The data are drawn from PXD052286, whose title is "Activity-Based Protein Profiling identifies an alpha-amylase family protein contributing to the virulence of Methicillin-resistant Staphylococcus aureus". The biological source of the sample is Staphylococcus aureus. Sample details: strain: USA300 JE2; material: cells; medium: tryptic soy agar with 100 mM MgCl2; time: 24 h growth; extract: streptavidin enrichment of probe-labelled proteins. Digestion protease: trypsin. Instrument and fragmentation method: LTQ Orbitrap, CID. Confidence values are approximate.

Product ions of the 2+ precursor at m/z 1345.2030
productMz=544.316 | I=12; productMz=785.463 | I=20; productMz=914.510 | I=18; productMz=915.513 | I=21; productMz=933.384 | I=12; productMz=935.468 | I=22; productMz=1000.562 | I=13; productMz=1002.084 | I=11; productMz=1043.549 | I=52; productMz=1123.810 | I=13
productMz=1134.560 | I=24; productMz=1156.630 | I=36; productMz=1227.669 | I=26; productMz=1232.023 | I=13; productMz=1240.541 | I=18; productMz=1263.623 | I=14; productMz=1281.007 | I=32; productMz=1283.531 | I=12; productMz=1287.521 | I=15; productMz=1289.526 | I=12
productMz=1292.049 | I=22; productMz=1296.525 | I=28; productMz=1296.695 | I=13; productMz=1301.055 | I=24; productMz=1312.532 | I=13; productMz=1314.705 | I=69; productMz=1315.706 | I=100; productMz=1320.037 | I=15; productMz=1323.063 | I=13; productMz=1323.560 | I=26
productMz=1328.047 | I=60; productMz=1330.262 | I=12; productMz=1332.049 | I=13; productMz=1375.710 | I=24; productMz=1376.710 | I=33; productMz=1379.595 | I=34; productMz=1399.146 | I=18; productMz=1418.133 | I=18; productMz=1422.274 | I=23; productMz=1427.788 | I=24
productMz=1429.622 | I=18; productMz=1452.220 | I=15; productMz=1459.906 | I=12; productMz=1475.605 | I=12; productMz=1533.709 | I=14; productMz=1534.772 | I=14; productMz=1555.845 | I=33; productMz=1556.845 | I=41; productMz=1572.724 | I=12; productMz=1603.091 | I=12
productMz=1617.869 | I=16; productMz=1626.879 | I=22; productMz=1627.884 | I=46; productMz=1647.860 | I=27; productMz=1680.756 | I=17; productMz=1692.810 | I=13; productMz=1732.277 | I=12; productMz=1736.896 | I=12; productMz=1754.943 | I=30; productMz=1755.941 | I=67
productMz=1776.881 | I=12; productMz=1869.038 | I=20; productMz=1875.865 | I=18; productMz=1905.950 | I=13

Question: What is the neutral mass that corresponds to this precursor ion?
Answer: (m/z − 1.00728) × 2 = 2688.391 Da.

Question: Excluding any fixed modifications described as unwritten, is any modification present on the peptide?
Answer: No, nothing to report.

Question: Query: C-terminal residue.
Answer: R, arginine.

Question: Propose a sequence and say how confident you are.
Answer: YCVQLSQIQAQISALEEQLQQIR, probability 0.99

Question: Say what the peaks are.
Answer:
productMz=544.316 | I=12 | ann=y4; productMz=785.463 | I=20 | ann=y6; productMz=914.510 | I=18 | ann=y7; productMz=915.513 | I=21 | ann=y7 isotope; productMz=933.384 | I=12 | ann=unassigned; productMz=935.468 | I=22 | ann=b8; productMz=1000.562 | I=13 | ann=unassigned; productMz=1002.084 | I=11 | ann=unassigned; productMz=1043.549 | I=52 | ann=y8; productMz=1123.810 | I=13 | ann=unassigned
productMz=1134.560 | I=24 | ann=b10; productMz=1156.630 | I=36 | ann=y9; productMz=1227.669 | I=26 | ann=y10; productMz=1232.023 | I=13 | ann=unassigned; productMz=1240.541 | I=18 | ann=unassigned; productMz=1263.623 | I=14 | ann=unassigned; productMz=1281.007 | I=32 | ann=unassigned; productMz=1283.531 | I=12 | ann=unassigned; productMz=1287.521 | I=15 | ann=unassigned; productMz=1289.526 | I=12 | ann=unassigned
productMz=1292.049 | I=22 | ann=unassigned; productMz=1296.525 | I=28 | ann=unassigned; productMz=1296.695 | I=13 | ann=y11-H2O; productMz=1301.055 | I=24 | ann=unassigned; productMz=1312.532 | I=13 | ann=unassigned; productMz=1314.705 | I=69 | ann=y11; productMz=1315.706 | I=100 | ann=y11 isotope; productMz=1320.037 | I=15 | ann=unassigned; productMz=1323.063 | I=13 | ann=unassigned; productMz=1323.560 | I=26 | ann=unassigned
productMz=1328.047 | I=60 | ann=unassigned; productMz=1330.262 | I=12 | ann=unassigned; productMz=1332.049 | I=13 | ann=unassigned; productMz=1375.710 | I=24 | ann=b12; productMz=1376.710 | I=33 | ann=b12 isotope; productMz=1379.595 | I=34 | ann=unassigned; productMz=1399.146 | I=18 | ann=unassigned; productMz=1418.133 | I=18 | ann=unassigned; productMz=1422.274 | I=23 | ann=unassigned; productMz=1427.788 | I=24 | ann=y12
productMz=1429.622 | I=18 | ann=unassigned; productMz=1452.220 | I=15 | ann=unassigned; productMz=1459.906 | I=12 | ann=unassigned; productMz=1475.605 | I=12 | ann=unassigned; productMz=1533.709 | I=14 | ann=unassigned; productMz=1534.772 | I=14 | ann=unassigned; productMz=1555.845 | I=33 | ann=y13; productMz=1556.845 | I=41 | ann=y13 isotope; productMz=1572.724 | I=12 | ann=unassigned; productMz=1603.091 | I=12 | ann=unassigned
productMz=1617.869 | I=16 | ann=unassigned; productMz=1626.879 | I=22 | ann=y14; productMz=1627.884 | I=46 | ann=unassigned; productMz=1647.860 | I=27 | ann=unassigned; productMz=1680.756 | I=17 | ann=unassigned; productMz=1692.810 | I=13 | ann=unassigned; productMz=1732.277 | I=12 | ann=unassigned; productMz=1736.896 | I=12 | ann=unassigned; productMz=1754.943 | I=30 | ann=y15; productMz=1755.941 | I=67 | ann=unassigned
productMz=1776.881 | I=12 | ann=unassigned; productMz=1869.038 | I=20 | ann=unassigned; productMz=1875.865 | I=18 | ann=unassigned; productMz=1905.950 | I=13 | ann=unassigned

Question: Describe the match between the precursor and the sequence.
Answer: The calculated value is m/z 1345.2025, and the resulting error is +0.4 ppm.

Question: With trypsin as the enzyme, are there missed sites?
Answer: Missed cleavages: none.

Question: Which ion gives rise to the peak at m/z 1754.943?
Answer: At m/z 1754.943 the ion is y15, which denotes the last 15 residues (QAQISALEEQLQQIR), charge 1+.

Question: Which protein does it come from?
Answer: Keratin, type I cytoskeletal 10 (KRT10, P13645, Homo sapiens), residues 400 to 422.